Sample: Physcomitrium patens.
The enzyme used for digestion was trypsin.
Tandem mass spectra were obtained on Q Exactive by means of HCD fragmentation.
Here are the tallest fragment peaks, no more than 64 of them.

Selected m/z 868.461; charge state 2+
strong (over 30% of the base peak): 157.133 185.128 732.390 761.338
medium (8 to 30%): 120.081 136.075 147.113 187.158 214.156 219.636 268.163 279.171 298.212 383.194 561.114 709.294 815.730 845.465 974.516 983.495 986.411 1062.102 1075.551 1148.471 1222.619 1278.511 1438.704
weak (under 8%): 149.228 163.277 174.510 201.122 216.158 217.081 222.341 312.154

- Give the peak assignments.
  120.081 Imm-F; 147.113 y(1); 157.133 a(2); 185.128 b(2); 201.122 int. LS; 217.081 int. SE; 298.212 b(3); 732.390 y(7); 845.465 y(8); 974.516 y(9); 1075.551 y(10); 1222.619 y(11); 1438.704 y(13)

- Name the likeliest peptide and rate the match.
  AILSEFTEIPSSNLSK
Certainty: firm, 99%

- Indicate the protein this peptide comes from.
  AAA+ ATPase domain-containing protein (LOC112273390, A0A2K1IU65), residues 670 to 685.

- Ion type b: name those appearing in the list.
  b2 and b3.